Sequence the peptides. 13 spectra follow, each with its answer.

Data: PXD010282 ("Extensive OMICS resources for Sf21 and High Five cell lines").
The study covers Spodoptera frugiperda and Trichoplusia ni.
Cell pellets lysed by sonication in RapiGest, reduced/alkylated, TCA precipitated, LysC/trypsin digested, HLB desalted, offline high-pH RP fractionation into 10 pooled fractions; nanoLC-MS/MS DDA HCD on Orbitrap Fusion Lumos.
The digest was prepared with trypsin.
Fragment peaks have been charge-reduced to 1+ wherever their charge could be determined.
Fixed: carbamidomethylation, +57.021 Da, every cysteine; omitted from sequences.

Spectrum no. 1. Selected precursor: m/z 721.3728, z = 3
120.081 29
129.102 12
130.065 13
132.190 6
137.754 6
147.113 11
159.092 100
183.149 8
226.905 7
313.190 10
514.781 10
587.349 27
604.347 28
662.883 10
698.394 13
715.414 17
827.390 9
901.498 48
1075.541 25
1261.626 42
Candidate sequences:
1) KFSLQPATDSWWQALQQK (very likely, 90%)
Peak annotations: imm. F at 120.081 | y1-H2O at 129.102 | y1 at 147.113 | imm. W at 159.092 | int(QAL) at 313.190 | y5 at 587.349 | b5 at 604.347 | y6-NH3 at 698.394 | y6 at 715.414 | y7 at 901.498 | b10 at 1075.541 | b11 at 1261.626

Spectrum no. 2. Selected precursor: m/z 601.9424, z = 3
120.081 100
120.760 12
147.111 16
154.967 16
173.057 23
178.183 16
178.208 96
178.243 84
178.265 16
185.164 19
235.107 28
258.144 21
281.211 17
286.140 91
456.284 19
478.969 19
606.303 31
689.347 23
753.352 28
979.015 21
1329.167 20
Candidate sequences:
1) DGLIDFNEFM[+15.9949]TETQK (very likely, 90%)
Peak annotations: imm. F at 120.081 | y1 at 147.111 | b2 at 173.057 | a3 at 258.144 | b3 at 286.140 | y5 at 606.303 | y6-CH4SO at 689.347 | y6 at 753.352

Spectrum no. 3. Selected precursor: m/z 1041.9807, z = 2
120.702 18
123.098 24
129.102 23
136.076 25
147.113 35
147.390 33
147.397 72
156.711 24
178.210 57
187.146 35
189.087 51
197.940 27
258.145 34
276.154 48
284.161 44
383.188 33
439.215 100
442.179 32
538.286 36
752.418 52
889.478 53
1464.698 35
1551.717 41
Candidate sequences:
1) STLDDSDDTMLHTIVYEK (near certain, 99%)
Peak annotations: y1-H2O at 129.102 | imm. Y at 136.076 | y1 at 147.113 | b2 at 189.087 | y2-H2O at 258.145 | y2 at 276.154 | b3-H2O at 284.161 | y3 at 439.215 | y4 at 538.286 | y6 at 752.418 | y7 at 889.478 | y12 at 1464.698 | y13 at 1551.717

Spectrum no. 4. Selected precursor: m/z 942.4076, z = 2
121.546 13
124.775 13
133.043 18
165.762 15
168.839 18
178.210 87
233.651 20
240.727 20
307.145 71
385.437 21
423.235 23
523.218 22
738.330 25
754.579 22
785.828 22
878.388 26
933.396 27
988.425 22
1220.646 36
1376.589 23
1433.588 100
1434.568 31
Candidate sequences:
1) EALHGCDIYSGCCTLK (very likely, 90%)
Peak annotations: imm. C(cam) at 133.043 | y6 at 738.330 | y13(2+) at 785.828 | b8-H2O at 878.388 | y8 at 988.425 | y12 at 1433.588

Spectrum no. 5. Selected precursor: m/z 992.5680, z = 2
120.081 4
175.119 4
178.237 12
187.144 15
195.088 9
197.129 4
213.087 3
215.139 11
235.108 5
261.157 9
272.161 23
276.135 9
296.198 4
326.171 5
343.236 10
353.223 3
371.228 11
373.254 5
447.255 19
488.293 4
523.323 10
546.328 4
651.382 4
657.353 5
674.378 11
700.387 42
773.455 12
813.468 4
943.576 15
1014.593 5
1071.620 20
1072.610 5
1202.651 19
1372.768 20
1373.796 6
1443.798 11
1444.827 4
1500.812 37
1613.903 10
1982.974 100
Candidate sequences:
1) TIGVLGAGLMGAGIVQVSVNK (near certain, 99%)
Peak annotations: a2 at 187.144 | b2-H2O at 197.129 | b2 at 215.139 | y2 at 261.157 | b3 at 272.161 | a4 at 343.236 | b4-H2O at 353.223 | b4 at 371.228 | y4 at 447.255 | b6-H2O at 523.323 | y5 at 546.328 | b8-H2O at 651.382 | y6-NH3 at 657.353 | y6 at 674.378 | y7 at 773.455 | y10 at 1014.593 | y11 at 1071.620 | y12 at 1202.651 | y14 at 1372.768 | y15 at 1443.798 | y16 at 1500.812 | y17 at 1613.903

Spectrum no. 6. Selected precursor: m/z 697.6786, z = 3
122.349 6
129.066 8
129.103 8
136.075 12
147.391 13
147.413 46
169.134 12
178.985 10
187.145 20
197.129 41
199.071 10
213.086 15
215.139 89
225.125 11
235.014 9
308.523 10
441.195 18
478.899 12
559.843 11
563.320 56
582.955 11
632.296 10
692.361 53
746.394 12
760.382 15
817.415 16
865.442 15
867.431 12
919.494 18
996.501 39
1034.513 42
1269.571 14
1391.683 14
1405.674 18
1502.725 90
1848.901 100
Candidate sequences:
1) EIDTLQNDKDNLESTISR (very likely, 90%)
Peak annotations: a2 at 215.139 | b2-H2O at 225.125 | b4-H2O at 441.195 | y5 at 563.320 | y6 at 692.361 | y13(2+) at 760.382 | y15(2+) at 867.431 | y8 at 919.494 | y9 at 1034.513 | b11-NH3 at 1269.571 | y12 at 1391.683 | y13-NH3 at 1502.725 | y16 at 1848.901

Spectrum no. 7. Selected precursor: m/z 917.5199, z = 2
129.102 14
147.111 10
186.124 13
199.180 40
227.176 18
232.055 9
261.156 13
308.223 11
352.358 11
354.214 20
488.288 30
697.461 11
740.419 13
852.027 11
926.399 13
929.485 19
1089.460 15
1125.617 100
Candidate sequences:
1) LIEPAGKPVPVETLENK (very likely, 90%)
Peak annotations: y1-H2O at 129.102 | y1 at 147.111 | int(GK) at 186.124 | a2 at 199.180 | b2 at 227.176 | y2 at 261.156 | int(PAGK) at 354.214 | y10 at 1125.617

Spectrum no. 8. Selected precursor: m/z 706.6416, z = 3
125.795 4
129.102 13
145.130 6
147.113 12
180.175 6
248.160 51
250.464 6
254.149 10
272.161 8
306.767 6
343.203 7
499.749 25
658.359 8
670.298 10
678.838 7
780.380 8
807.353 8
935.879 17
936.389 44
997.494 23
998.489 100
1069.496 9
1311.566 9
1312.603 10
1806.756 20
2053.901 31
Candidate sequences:
1) VREFTM[+15.9949]CEIEHFCDTK (very likely, 90%)
Peak annotations: y1-H2O at 129.102 | y1 at 147.113 | y2 at 248.160 | y5 at 670.298 | b6 at 780.380 | y6 at 807.353 | b14(2+) at 935.879 | y7 at 936.389 | b10 at 1311.566 | b14-CH4SO at 1806.756

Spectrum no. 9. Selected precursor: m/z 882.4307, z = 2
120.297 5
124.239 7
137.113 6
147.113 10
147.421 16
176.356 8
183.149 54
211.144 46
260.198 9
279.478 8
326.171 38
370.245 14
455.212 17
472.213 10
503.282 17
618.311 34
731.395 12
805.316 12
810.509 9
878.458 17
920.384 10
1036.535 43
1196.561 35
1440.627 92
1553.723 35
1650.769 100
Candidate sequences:
1) IPLDECGTFIDDQLK (near certain, 99%)
Peak annotations: y1 at 147.113 | a2 at 183.149 | b2 at 211.144 | y2 at 260.198 | int(PLD) at 326.171 | y3-H2O at 370.245 | int(PLDE) at 455.212 | y4 at 503.282 | y5 at 618.311 | y6 at 731.395 | y7 at 878.458 | y9 at 1036.535 | y10 at 1196.561 | y12 at 1440.627 | y13 at 1553.723 | y14 at 1650.769

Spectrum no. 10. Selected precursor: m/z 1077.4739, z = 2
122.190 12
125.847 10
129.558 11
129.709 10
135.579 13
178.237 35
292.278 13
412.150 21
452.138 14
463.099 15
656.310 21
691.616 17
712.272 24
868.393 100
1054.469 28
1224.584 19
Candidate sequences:
1) [-17.0265]-QQDGWGGFAGLWPDSHEQR (very likely, 90%)
Peak annotations: b4 at 412.150 | y5 at 656.310 | b7 at 712.272 | y7 at 868.393 | y8 at 1054.469 | y10 at 1224.584

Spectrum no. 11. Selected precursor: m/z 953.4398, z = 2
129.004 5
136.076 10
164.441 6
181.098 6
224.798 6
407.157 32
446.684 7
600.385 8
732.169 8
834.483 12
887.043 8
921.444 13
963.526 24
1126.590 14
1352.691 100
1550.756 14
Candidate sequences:
1) YQDM[+15.9949]PEYESFAQLLR (very likely, 90%)
Peak annotations: imm. Y at 136.076 | b3 at 407.157 | y5 at 600.385 | y7 at 834.483 | p-CH4SO(2+) at 921.444 | y8 at 963.526 | y9 at 1126.590 | y11 at 1352.691 | y13-CH4SO at 1550.756

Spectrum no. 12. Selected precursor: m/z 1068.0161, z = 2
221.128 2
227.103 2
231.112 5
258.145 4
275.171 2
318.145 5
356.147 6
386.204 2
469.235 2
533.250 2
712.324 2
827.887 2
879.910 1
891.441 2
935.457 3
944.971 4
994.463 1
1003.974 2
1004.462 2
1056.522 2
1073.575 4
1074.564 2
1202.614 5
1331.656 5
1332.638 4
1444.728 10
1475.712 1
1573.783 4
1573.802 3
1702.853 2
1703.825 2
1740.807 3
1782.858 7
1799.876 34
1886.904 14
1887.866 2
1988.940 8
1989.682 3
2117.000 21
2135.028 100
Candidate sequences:
1) FTSPEELEEQRKQEEQK (near certain, 99%)
Peak annotations: a2 at 221.128 | int(PE) at 227.103 | b2-H2O at 231.112 | y2-NH3 at 258.145 | y2 at 275.171 | b3-H2O at 318.145 | int(PEE) at 356.147 | y3-H2O at 386.204 | y4 at 533.250 | y14-H2O(2+) at 891.441 | y15-NH3(2+) at 935.457 | y16(2+) at 994.463 | y8 at 1073.575 | y9 at 1202.614 | y10 at 1331.656 | y11 at 1444.728 | y12 at 1573.783 | y13 at 1702.853 | y14-NH3 at 1782.858 | y14 at 1799.876 | y15 at 1886.904 | b16 at 1988.940 | p at 2135.028

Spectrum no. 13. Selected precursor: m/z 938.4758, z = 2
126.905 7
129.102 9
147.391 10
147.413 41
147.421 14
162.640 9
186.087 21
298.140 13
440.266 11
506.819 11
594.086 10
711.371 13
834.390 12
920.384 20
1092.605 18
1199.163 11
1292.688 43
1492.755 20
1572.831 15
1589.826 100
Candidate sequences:
1) GQTPAEAELNYLENAKK (very likely, 90%)
Peak annotations: y1-H2O at 129.102 | b2 at 186.087 | int(PAE) at 298.140 | y12(2+) at 711.371 | y9 at 1092.605 | y11 at 1292.688 | y13 at 1492.755 | y14 at 1589.826